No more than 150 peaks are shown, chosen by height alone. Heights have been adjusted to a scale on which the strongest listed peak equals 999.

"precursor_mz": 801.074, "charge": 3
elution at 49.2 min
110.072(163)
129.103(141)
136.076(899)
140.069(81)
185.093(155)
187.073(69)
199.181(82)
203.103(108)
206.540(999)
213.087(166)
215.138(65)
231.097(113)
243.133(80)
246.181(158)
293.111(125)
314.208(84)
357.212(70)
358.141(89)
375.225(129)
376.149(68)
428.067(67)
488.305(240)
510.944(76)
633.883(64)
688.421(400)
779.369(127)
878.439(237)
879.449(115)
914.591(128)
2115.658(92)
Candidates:
- ETYEGTYDKDEGVILSILEVK: 0.90
Modified residues: none; Molecular formula: C107H169N23O39; Theoretical neutral mass: 2400.1948 Da; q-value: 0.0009; Stretches of unproven order: E1-T2, Y3-V13, S16-I17, V20-K21
Peak assignments:
m/z 129.103: y1-H2O
m/z 136.076: immonium Y
m/z 187.073: internal EG
m/z 203.103: a2
m/z 213.087: b2-H2O
m/z 215.138: internal LE-CO
m/z 231.097: b2
m/z 243.133: internal LE
m/z 246.181: y2
m/z 293.111: internal YE
m/z 314.208: internal ILS
m/z 357.212: y3-H2O
m/z 375.225: y3
m/z 376.149: b3-H2O
m/z 488.305: y4
m/z 688.421: y6
m/z 914.591: y8

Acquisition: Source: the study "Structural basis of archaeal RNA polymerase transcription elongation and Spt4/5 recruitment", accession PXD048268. Origin (species): Pyrococcus furiosus. His-tag pulldown on MagneHis beads from lysed cells, acetone precipitation, SDS-PAGE with 23 gel slices, in-gel trypsin digestion, C18 nanoLC, Q Exactive HF DDA Top30; Mascot-merged results per lane. The sample: material: His-tag affinity eluate from cell lysate; genotype: His-tagged rpoD (RNA polymerase subunit D); treatment: pulldown bait: His-tagged RNA polymerase; time: 12 hours growth; medium: half-strength SME with yeast extract, peptone, pyruvate; setting: 95 °C, anaerobic. Protein digestion was performed with trypsin. The measurements were made on Q Exactive HF.